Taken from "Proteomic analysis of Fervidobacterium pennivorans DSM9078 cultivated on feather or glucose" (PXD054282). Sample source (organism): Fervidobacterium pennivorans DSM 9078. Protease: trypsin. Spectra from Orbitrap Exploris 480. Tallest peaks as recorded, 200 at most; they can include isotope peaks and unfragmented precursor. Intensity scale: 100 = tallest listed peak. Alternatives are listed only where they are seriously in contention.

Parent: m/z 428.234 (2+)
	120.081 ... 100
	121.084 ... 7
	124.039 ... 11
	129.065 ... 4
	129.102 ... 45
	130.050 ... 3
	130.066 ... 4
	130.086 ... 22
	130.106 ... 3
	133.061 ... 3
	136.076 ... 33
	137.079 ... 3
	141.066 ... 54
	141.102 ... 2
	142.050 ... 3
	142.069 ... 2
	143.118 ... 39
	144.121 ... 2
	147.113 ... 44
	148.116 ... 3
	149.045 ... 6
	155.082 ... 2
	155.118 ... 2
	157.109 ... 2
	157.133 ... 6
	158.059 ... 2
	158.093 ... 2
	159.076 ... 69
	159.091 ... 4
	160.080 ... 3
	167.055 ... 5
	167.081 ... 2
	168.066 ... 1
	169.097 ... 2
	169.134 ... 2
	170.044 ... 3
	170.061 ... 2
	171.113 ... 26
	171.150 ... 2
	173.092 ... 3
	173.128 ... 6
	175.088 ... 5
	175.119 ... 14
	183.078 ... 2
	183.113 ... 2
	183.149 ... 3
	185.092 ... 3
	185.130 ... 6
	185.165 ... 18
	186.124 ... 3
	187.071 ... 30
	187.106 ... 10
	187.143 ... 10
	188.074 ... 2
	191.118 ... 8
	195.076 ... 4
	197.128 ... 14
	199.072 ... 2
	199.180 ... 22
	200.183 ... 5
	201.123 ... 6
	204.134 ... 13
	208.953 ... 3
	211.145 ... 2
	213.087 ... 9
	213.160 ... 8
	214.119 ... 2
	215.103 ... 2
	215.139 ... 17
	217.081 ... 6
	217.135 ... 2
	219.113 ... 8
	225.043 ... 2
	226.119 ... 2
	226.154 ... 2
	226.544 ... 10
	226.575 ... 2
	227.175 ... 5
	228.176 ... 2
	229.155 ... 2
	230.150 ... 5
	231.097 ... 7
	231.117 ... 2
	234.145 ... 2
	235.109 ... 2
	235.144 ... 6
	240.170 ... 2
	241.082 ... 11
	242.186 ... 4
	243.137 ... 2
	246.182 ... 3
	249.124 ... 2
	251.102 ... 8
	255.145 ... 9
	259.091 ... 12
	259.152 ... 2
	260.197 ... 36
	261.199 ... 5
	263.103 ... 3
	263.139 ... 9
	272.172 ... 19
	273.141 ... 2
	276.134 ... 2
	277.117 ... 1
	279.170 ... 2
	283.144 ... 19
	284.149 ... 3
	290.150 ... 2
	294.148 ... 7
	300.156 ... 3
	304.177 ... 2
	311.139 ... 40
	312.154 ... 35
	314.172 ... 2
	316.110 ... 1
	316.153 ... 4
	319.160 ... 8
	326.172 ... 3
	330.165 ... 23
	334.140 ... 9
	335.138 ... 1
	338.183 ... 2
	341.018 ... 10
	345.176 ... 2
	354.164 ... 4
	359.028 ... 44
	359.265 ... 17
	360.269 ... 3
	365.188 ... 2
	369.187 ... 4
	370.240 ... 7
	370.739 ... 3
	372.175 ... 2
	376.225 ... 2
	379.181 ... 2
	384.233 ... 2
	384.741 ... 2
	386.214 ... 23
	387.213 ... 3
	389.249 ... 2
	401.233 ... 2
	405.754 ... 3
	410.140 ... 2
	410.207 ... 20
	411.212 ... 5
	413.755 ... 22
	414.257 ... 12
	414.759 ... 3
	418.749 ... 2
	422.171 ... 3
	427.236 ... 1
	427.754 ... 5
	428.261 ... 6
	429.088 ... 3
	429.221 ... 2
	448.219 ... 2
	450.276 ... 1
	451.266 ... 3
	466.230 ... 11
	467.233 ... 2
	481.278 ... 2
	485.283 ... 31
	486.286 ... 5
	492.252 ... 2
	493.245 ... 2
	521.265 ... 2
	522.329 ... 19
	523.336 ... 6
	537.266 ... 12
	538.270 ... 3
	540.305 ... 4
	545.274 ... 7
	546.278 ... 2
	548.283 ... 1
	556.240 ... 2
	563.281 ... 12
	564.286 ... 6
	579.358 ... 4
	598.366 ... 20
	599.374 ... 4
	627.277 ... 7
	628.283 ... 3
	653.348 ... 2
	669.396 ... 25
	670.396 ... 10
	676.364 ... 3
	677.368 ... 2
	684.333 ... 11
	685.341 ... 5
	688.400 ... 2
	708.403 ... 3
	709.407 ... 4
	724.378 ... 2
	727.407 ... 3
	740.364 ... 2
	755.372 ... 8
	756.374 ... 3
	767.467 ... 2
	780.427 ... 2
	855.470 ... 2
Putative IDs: {"GEFYVIK": "good, 95%"}
PTMs: none
Chemical formula: C42H62N8O11
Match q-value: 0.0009
Species: Fervidobacterium pennivorans
Neutral mass: 854.453 Da
Residues the ladder does not order: G1-E2
Fragment ions: immonium F (120.081) | immonium F 13C (121.084) | y1-H2O (129.102) | y1-NH3 (130.086) | immonium Y (136.076) | immonium Y 13C (137.079) | y1 (147.113) | y1 13C (148.116) | a2 (159.076) | a2 13C (160.080) | b2 (187.071) | b2 13C (188.074) | y2-H2O (242.186) | y2 (260.197) | y2 13C (261.199) | b3 (334.140) | y3 (359.265) | y3 13C (360.269) | int. YVI (376.225) | int. FYV (410.207) | int. FYV 13C (411.212) | y4 (522.329) | y4 13C (523.336) | y5 (669.396) | y5 13C (670.396) | y6-H2O (780.427)
Likely also present: IEADFEKIYR/3 at m/z 428.56, with y1 (175.119) | b3 (314.172) | y2 (338.183) | y3 (451.266) | y4 (579.358) | y5 (708.403) | y6 (855.470)